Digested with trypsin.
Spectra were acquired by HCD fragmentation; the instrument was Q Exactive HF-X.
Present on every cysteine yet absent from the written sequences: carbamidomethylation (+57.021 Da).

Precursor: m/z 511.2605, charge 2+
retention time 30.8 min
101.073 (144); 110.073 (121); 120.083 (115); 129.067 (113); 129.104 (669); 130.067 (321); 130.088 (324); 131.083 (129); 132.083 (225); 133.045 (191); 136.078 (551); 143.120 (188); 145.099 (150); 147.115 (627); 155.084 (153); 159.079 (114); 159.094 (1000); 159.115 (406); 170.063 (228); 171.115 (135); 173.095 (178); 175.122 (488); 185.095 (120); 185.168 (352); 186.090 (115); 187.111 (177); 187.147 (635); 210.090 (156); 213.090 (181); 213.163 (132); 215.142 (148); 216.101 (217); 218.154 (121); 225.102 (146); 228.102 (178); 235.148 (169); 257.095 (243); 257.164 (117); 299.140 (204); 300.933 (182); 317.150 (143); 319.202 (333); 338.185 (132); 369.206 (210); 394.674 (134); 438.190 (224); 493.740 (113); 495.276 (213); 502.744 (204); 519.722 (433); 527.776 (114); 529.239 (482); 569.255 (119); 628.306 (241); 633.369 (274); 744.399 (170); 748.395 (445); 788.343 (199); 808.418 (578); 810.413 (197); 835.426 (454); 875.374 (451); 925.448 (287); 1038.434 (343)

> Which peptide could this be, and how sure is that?
WSDGSAVTAK
Chance of being right: 99%
Runners-up: nothing close

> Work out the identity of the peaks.
129.104: y(1)-H2O | 130.088: y(1)-NH3 | 147.115: y(1) | 159.094: immonium W | 216.101: GSA internal | 218.154: y(2) | 319.202: y(3) | 502.744: prec-NH3++ | 633.369: y(7) | 748.395: y(8) | 835.426: y(9)

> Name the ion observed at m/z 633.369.
The annotation at m/z 633.369 is y(7), which stands for the last 7 residues (GSAVTAK), charge 1+.

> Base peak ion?
The ion immonium W accounts for m/z 159.094: the immonium ion of tryptophan.

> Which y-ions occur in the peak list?
y1, y2, y3, y7, y8 and y9.

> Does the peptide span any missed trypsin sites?
No missed sites.